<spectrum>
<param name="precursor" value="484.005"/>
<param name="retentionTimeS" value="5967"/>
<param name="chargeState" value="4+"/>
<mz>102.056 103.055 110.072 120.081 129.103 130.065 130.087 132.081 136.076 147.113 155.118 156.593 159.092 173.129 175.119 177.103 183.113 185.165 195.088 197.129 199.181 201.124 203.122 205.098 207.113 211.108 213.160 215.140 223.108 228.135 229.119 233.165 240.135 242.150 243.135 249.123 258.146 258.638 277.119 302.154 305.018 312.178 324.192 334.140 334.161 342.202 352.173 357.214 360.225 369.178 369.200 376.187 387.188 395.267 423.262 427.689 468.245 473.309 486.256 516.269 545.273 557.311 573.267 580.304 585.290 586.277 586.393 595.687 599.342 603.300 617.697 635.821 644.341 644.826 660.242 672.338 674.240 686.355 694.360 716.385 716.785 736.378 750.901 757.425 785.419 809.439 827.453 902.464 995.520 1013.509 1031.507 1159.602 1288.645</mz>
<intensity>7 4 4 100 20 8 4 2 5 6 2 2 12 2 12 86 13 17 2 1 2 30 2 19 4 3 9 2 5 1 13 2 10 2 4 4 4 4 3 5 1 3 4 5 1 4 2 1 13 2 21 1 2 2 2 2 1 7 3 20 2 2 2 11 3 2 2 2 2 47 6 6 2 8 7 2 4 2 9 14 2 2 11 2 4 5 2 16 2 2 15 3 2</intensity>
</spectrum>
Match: GFEVLVEKEWLSFGHR (0.99)
Elemental formula: C91H133N23O24
Share of listed intensity explained: 79%
Cleavages seen: 14 of 15
From protein: Phosphatidylinositol-3,5-bisphosphate 3-phosphatase MTMR2 (MTMR2, Q13614)
Order taken from the database: G1-F2
Identified fragments: y1 = 175.119, y2 = 312.178, y2++ = 156.593, y3 = 369.200, y4 = 516.269, y4++ = 258.638, y5 = 603.300, y5++ = 302.154, y6 = 716.385, y7 = 902.464, y8 = 1031.507, y9 = 1159.602, y9++ = 580.304, y10 = 1288.645, y10++ = 644.826, y11++ = 694.360, y12++ = 750.901, b2 = 205.098, b3 = 334.140, y3-NH3 = 352.173, y5-H2O = 585.290, y5-NH3 = 586.277, y10-H2O++ = 635.821, a2 = 177.103, int(LS-CO) = 173.129, int(LS-H2O) = 183.113, int(VL-CO) = 185.165, int(GH) = 195.088, int(LS) = 201.124, int(EV-H2O) = 211.108, int(VL) = 213.160, int(EV) = 229.119, int(EK-H2O) = 240.135, int(FE-CO) = 249.123, int(EK) = 258.146, int(FE) = 277.119, int(EVL-H2O) = 324.192, int(EVL) = 342.202, int(VEK) = 357.214, int(EKE-H2O) = 369.178, int(FEV) = 376.187, int(EKE) = 387.188, int(VEKE) = 486.256, int(KEWL) = 557.311, int(EKEW) = 573.267, immonium E = 102.056, immonium H = 110.072, immonium F = 120.081, immonium W = 159.092

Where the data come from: The origin of the sample is Homo sapiens. Conditions of this sample: material: bladder tissue; method: LC-MS/MS, Q Exactive HF. The peptides come from proteins digested with trypsin. Fragmentation method: HCD.